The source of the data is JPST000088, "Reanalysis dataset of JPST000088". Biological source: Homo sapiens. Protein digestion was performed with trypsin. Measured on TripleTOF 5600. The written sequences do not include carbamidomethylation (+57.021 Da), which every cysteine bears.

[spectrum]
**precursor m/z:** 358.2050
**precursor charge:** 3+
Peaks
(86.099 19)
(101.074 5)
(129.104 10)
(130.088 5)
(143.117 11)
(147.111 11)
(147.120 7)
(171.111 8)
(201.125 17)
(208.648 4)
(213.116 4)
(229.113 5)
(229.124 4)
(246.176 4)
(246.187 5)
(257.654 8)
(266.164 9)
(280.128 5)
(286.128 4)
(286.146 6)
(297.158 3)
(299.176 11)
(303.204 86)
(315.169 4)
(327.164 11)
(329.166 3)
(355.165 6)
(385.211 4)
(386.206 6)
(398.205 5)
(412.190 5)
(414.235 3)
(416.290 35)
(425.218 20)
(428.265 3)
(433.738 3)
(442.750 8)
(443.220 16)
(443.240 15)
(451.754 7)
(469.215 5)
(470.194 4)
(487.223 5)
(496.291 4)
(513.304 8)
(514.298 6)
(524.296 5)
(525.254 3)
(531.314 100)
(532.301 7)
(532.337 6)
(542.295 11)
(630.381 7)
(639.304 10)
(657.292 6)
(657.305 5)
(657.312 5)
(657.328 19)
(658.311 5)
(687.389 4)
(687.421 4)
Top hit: GLQSGVDIGVK - very high
Mods: none
Monoisotopic mass: 1071.5924 Da
Error: +0.7 ppm
Bond coverage: 9 of 10
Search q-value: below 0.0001
Precursor neutral mass: 1071.593 Da
Order taken from the database: G1-L2
Assigned peaks: immonium L/I (86.099), y1-H2O (129.104), y1-NH3 (130.088), a2 (143.117), y1 (147.111), b2 (171.111), y4++ (208.648), y2 (246.176), y5++ (266.164), b3 (299.176), y3 (303.204), internal GVDI (385.211), b4 (386.206), y4 (416.290), b5-H2O (425.218), y9-H2O++ (442.750), b5 (443.220), y9-NH3++ (443.240), y9++ (451.754), y5-H2O (513.304), a6 (514.298), y5 (531.314), b6 (542.295), y6 (630.381), b7-H2O (639.304), b7 (657.312)